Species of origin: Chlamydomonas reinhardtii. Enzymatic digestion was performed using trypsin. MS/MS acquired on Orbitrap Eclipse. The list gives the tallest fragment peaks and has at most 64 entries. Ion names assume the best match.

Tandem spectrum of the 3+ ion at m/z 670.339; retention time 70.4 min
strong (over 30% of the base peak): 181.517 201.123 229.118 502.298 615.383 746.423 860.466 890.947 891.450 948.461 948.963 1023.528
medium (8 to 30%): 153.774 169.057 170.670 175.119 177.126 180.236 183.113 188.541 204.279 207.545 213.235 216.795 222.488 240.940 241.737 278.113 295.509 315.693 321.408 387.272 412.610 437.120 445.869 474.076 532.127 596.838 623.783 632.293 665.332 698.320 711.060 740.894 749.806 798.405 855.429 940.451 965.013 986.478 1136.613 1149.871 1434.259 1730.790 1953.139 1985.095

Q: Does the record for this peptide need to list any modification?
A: Negative.

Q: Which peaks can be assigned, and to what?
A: 175.119 y1 +R | 387.272 y3 +VL | 502.298 y4 +D | 615.383 y5 +I | 746.423 y6 +M | 860.466 y7 +N | 1023.528 y8 +Y | 1136.613 y9 +L | 740.894 y12 2+ +DKT | 798.405 y13 2+ +D | 855.429 y14 2+ +N | 890.947 y15 2+ +A | 948.461 y16 2+ +D | 229.118 b2 +ID | 986.478 b9 | 632.293 b11 2+ +YN | 623.783 b11-NH3 2+ | 201.123 a2 | 278.113 int. YN | 891.450 y15 2+ M+1 | 948.963 y16 2+ M+1

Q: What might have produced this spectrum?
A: IDANDDKTLYNMIDVLR 99%

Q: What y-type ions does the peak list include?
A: y1, y3, y4, y5, y6, y7, y8, y9, y12, y13, y14, y15 and y16.

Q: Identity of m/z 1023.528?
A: Peak m/z 1023.528 -> y8: the last 8 residues (YNMIDVLR), charge 1+.

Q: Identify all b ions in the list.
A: b2, b9 and b11.